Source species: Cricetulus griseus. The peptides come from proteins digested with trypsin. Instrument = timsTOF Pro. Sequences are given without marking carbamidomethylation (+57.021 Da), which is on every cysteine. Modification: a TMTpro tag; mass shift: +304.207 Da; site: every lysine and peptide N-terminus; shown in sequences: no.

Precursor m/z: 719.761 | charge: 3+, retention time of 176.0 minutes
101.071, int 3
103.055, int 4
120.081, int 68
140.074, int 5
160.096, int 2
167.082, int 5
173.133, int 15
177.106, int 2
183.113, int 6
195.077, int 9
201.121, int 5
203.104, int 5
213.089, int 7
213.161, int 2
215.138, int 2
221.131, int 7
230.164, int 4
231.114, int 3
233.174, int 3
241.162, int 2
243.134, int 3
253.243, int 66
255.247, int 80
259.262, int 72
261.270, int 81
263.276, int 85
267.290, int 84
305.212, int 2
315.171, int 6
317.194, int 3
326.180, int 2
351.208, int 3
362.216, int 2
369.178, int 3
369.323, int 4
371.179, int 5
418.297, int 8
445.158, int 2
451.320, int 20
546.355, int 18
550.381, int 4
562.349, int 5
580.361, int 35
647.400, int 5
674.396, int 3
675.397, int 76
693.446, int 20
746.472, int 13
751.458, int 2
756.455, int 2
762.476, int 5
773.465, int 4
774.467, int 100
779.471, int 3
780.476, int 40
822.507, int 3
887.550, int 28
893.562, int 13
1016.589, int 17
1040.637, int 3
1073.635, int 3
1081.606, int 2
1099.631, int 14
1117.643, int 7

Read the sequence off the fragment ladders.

Precursor m/z 719.761, charge 3+, neutral mass 2156.261 Da.

y series | from C-terminus | start H2O + H+ (19.018):
y1 451.320: +432.302 = K(+304.21)
y2 580.361: +129.041 = E
y3 693.446: +113.085 = L/I
y4 780.476: +87.030 = S
y5 893.562: +113.086 = L/I
y6 1040.637: +147.075 = F
Spacing between the final y ion and MH+: 1116.63 = a gap (residues unknown)

b series | from N-terminus | start H+ (1.007):
b1 418.297: +417.290 = L/I with the terminal +304.21
b2 546.355: +128.058 = Q
b3 675.397: +129.042 = E
b4 774.467: +99.070 = V
b5 887.550: +113.083 = L/I
b6 1016.589: +129.039 = E
b7 1117.643: +101.054 = T

Peptide match LQEVIETFLSLEK; calc. mass 2156.259 Da. The masses do not tell L from I, so that choice is not read from the ladders.

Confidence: confident
Peak labels:
mz,ion
101.07,imm Q
120.08,imm F
183.11,internal LS-H2O
201.12,internal LS
213.16,internal VI
215.14,internal IE-CO
243.13,internal IE
305.21,cleaved tag
418.30,b1+
451.32,y1+
546.36,b2+
562.35,y2-H2O+
580.36,y2+
647.40,a3+
675.40,b3+
693.45,y3+
746.47,a4+
756.46,b4-H2O+
774.47,b4+
780.48,y4+
887.55,b5+
893.56,y5+
1016.59,b6+
1040.64,y6+
1099.63,b7-H2O+
1117.64,b7+